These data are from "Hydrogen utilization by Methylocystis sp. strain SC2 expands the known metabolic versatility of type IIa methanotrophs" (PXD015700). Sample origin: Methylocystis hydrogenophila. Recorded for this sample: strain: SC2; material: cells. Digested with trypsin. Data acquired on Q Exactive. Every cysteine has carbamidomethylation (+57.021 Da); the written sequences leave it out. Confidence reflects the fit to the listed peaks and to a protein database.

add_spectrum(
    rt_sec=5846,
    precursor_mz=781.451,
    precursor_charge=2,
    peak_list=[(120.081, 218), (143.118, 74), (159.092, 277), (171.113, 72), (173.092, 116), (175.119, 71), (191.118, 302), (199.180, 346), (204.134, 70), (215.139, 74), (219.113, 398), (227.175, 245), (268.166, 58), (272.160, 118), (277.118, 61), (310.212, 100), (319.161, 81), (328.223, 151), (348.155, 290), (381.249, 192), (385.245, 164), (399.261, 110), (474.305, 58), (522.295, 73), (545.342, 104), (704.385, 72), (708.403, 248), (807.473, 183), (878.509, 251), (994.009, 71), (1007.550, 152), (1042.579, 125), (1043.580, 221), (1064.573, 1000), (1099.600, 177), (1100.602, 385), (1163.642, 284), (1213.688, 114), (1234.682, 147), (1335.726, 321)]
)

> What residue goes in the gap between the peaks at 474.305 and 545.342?
Gap: 71.037 | Match: alanine (A) | Residue mass: 71.037

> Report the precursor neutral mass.
M = (m/z − 1.00728) × 2 = 1560.887 Da.

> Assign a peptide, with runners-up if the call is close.
- IITAVGEAVYASIVR (confidence 99%)

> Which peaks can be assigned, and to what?
143.118 [int(AV-CO)], 171.113 [int(AV)], 173.092 [int(TA)], 175.119 [y(1)], 199.180 [a(2)], 215.139 [int(IT)], 227.175 [b(2)], 272.160 [int(TAV)], 310.212 [b(3)-H2O], 328.223 [b(3)], 381.249 [b(4)-H2O], 385.245 [int(ITAV)], 399.261 [b(4)], 474.305 [y(4)], 545.342 [y(5)], 708.403 [y(6)], 807.473 [y(7)], 878.509 [y(8)], 1007.550 [y(9)], 1064.573 [y(10)], 1163.642 [y(11)], 1234.682 [y(12)], 1335.726 [y(13)]
Another precursor seems to contribute: AFEIGAPAVVEEVTK, charge 2, m/z 780.42; its peaks: 219.113 [b(2)], 348.155 [b(3)], 704.385 [y(6)], 1042.579 [y(10)], 1099.600 [y(11)]